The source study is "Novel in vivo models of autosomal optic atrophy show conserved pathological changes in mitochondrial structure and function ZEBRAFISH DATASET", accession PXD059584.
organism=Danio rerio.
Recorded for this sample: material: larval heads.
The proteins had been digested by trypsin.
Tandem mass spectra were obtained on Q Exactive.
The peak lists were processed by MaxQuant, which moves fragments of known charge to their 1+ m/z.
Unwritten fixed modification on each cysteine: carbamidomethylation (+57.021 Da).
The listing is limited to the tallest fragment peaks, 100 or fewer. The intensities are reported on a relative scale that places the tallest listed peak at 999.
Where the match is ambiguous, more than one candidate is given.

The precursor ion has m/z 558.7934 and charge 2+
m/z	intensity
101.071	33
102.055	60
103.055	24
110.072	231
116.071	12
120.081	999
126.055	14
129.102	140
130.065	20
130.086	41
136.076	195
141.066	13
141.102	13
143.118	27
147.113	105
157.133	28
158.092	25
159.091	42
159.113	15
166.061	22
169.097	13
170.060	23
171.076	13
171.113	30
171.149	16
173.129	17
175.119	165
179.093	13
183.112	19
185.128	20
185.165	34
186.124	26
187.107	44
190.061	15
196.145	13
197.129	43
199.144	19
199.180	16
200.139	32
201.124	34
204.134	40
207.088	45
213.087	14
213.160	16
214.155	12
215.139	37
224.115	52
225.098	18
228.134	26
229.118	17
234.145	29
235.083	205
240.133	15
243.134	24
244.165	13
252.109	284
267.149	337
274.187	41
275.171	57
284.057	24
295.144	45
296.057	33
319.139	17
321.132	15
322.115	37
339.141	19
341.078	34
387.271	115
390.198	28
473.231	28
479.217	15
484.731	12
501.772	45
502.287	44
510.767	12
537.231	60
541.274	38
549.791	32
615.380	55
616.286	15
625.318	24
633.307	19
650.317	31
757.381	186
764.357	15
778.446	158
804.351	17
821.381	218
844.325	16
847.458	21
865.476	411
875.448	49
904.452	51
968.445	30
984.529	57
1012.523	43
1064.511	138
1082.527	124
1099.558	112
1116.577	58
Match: NHSYLDLVR
Est. probability: 99%
Modifications: none
Calculated mass: 1115.5724 Da
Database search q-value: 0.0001
Protein match: Solute carrier family 22 member 7 (slc22a7a, A4IG77)
Protein positions: 332-340
Precursor neutral mass: 1115.572 Da
Peak annotations: Imm-H = 110.072, Imm-Y = 136.076, y(1)-NH3 = 158.092, y(1) = 175.119, a(2) = 224.115, b(2)-NH3 = 235.083, b(2) = 252.109, y(2) = 274.187, b(3)-H2O = 321.132, b(3)-NH3 = 322.115, b(3) = 339.141, y(3) = 387.271, internal SYLD = 479.217, y(8)(2+) = 501.772, parent-H2O(2+) = 549.791, y(5) = 615.380, y(6) = 778.446, y(7) = 865.476, y(8)-H2O = 984.529, parent = 1116.577